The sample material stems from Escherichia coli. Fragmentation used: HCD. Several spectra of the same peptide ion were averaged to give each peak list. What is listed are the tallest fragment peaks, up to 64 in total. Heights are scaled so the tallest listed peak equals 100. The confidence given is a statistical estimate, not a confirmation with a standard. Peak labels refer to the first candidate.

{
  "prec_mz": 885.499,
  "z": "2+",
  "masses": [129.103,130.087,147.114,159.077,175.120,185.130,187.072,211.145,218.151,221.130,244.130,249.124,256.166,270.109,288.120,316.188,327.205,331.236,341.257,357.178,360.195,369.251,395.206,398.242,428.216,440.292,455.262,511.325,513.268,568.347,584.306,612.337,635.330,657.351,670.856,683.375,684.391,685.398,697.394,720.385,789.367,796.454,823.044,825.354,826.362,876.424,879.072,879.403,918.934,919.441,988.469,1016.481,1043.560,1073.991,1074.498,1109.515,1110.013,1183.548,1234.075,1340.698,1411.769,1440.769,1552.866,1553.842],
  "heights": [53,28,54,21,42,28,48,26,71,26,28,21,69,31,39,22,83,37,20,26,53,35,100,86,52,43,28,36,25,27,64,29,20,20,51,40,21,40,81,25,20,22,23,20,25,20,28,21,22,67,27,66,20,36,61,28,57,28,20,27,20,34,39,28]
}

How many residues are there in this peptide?
17 residues in total.

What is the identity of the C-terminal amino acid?
The residue is lysine (K).

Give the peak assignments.
147.114: y1 +K, 218.151: y2 +A, 331.236: y3 +I, 185.130: b2 +LA, 428.216: b4 +NE, 1043.560: b10, 635.330: b12++ +PE, 1340.698: b13 +A, 670.856: b13++, 720.385: b14++ +V, 1552.866: b15 +I, 129.103: y1-H2O, 130.087: y1-NH3

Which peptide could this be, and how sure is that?
LANEGFIARAPEAVIAK, probability 0.99

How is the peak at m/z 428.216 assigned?
m/z 428.216 represents b4, namely the first 4 residues (LANE), charge 1+.

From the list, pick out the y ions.
y1, y2 and y3.

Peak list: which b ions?
b2, b4, b10, b12, b13, b14 and b15.